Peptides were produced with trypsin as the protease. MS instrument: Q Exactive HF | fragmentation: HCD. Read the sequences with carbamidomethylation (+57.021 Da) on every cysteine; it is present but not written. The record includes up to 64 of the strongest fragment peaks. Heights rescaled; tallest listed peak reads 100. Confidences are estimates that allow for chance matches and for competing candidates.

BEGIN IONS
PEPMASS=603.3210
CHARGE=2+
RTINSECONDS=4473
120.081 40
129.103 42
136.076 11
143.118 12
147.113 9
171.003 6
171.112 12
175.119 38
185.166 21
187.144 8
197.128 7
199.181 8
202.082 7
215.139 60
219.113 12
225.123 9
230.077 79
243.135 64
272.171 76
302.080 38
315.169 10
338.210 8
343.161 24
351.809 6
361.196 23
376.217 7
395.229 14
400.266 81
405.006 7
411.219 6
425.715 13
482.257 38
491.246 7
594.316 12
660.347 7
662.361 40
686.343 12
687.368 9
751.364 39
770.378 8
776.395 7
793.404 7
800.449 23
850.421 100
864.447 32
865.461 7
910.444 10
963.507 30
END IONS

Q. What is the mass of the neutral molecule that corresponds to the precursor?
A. M = (m/z − 1.00728) × 2 = 1204.627 Da.

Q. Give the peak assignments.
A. 175.119 [y1 +R], 400.266 [y3 +PK], 662.361 [y5 +FD], 793.404 [y6 +M], 850.421 [y7 +G], 425.715 [y7²⁺], 963.507 [y8 +I], 482.257 [y8²⁺], 243.135 [b2 +EL], 225.123 [b2-H2O], 338.210 [b3-H2O], 395.229 [b4-H2O], 215.139 [a2], 594.316 [prec-H2O²⁺], 143.118 [internal IG-CO], 171.112 [internal IG], 120.081 [F immonium]

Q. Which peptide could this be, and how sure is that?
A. ELIGMFDPKR
Probability correct: 0.99
Not ruled out: none close

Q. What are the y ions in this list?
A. y1, y3, y5, y6, y7 and y8.

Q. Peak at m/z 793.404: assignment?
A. The peak at m/z 793.404 comes from y6, that is, the last 6 residues (MFDPKR), charge 1+.